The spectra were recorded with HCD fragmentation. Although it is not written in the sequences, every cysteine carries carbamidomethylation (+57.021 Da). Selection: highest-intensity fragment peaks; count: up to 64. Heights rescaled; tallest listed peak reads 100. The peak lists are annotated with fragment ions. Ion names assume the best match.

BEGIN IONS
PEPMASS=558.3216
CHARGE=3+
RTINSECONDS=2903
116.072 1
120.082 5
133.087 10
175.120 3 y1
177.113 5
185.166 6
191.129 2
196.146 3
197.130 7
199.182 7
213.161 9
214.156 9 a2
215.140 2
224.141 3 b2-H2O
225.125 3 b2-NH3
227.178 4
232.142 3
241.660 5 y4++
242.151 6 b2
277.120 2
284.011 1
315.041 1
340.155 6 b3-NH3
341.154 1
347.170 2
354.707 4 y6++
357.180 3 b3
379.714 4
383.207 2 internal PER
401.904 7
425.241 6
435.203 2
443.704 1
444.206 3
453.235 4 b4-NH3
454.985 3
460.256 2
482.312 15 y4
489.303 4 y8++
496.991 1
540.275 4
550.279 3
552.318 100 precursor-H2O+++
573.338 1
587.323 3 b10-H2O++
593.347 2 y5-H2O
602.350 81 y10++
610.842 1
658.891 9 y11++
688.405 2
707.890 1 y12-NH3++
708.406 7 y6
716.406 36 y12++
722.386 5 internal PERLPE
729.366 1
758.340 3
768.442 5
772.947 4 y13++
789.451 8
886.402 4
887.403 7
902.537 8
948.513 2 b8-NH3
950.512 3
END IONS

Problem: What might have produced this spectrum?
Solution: {"QLDLPERLPEPPLR": 0.99}

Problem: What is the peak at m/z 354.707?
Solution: m/z 354.707 is labelled y6++, which refers to the last 6 residues (PEPPLR), charge 2+.

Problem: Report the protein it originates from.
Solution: NUAK family SNF1-like kinase 2 (NUAK2, Q9H093), residues 556 to 569.

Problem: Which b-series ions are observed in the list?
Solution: b2 and b3.